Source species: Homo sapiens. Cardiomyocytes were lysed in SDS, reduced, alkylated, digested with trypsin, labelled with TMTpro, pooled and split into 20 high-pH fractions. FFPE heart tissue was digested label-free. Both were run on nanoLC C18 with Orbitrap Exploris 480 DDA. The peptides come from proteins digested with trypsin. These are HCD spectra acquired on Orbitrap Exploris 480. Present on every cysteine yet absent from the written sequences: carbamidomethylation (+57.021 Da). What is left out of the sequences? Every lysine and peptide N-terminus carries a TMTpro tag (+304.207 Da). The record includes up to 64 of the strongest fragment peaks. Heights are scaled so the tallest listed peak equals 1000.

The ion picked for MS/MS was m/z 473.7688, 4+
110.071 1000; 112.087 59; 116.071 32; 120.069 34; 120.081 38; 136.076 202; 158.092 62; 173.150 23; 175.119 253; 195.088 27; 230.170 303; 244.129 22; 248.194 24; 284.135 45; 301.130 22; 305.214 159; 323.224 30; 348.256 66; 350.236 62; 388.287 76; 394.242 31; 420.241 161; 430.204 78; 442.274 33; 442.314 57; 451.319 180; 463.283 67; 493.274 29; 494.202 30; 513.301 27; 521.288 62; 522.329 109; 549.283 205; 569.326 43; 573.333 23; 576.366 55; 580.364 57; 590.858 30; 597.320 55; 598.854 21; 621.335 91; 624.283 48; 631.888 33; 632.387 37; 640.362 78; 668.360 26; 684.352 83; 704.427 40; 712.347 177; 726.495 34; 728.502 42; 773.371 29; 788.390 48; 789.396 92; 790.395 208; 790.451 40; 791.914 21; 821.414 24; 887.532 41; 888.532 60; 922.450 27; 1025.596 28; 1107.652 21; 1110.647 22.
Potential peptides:
1) DEYHCKK 0.99
Modified residues: only the fixed ones; Chemical formula: C65[13C]21H137N15[15N]6O23S; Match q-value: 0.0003; Source protein: Delta(14)-sterol reductase LBR (LBR, Q14739); Residues: 587-593; Neutral mass: 1891.046 Da; Stretches of unproven order: none
Assignments:
ion	m/z
imm(H)	110.071
imm(Y)	136.076
int. YH	301.130
whole tag	305.214
y(4)+++	394.242
b(1)	420.241
y(2)++	442.314
y(1)	451.319
a(2)	521.288
y(3)++	522.329
b(2)	549.283
y(4)++	590.858
a(3)	684.352
b(3)	712.347